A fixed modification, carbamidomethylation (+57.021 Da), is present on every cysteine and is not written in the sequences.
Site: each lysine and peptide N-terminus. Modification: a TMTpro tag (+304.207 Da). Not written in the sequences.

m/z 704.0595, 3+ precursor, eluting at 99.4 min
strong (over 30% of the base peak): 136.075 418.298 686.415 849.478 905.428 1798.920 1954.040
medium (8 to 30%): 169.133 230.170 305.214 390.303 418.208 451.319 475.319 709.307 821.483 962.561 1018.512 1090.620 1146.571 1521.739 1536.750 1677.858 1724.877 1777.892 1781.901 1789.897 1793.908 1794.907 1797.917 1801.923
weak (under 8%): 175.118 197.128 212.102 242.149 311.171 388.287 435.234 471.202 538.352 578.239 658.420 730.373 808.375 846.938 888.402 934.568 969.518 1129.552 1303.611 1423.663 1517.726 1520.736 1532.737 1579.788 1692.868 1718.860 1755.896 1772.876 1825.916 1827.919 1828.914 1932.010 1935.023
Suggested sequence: unidentified

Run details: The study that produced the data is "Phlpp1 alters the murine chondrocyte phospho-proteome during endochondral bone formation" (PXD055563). The biological material was derived from Mus musculus. Recorded for this sample: material: chondrocytes; extract: total protein (unenriched); fraction: 04. Proteins were subjected to digestion with trypsin. Data acquired on Orbitrap Fusion Lumos.